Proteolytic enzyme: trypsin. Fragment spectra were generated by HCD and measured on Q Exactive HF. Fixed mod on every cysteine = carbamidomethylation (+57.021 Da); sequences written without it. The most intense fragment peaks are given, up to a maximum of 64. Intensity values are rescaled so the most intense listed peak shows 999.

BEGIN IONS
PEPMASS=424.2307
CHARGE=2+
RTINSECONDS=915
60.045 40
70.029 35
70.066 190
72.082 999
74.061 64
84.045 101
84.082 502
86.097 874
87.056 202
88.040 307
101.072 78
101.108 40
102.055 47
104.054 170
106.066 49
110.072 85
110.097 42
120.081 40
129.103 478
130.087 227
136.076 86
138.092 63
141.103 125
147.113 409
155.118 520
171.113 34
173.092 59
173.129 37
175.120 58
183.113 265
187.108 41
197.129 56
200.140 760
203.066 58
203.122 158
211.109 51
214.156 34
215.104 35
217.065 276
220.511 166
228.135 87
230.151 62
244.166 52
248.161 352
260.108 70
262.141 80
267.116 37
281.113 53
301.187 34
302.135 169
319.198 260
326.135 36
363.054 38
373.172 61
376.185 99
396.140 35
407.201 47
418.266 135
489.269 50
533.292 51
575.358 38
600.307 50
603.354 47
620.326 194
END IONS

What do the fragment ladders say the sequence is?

Given a precursor m/z of 424.2307 and a charge of 2+, the neutral mass equals 846.447 Da.

In the y series, reading runs from the C-terminus and begins at water plus a proton (19.018):
y1 147.113: +128.095 = K
y2 248.161: +101.048 = T
y3 319.198: +71.037 = A
y4 418.266: +99.068 = V
y5 533.292: +115.026 = D
y6 620.326: +87.034 = S
From the last y ion to the whole peptide (MH+): 227.13 = a gap that fits A + R, or L/I + N, or Q + V (order open)

The steps fix [227.13 Da]SDVATK, where a mass stands for residues that they leave open.

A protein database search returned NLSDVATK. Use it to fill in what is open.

227.13 Da is NL, whose residues add up to 227.127.
The whole peptide comes to 846.445 Da, against 846.447 measured.

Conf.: 0.99
Assignments:
S immonium 60.045
V immonium 72.082
T immonium 74.061
K-NH3 immonium 84.082
L/I immonium 86.097
a1 87.056
D immonium 88.040
K immonium 101.108
y1-H2O 129.103
y1-NH3 130.087
y1 147.113
VA internal 171.113
AT internal 173.092
DV-CO internal 187.108
a2 200.140
SD internal 203.066
b2-NH3 211.109
DV internal 215.104
b2 228.135
y2-H2O 230.151
y2 248.161
y3-H2O 301.187
SDV internal 302.135
y3 319.198
SDVA internal 373.172
y4 418.266
y5 533.292
y6 620.326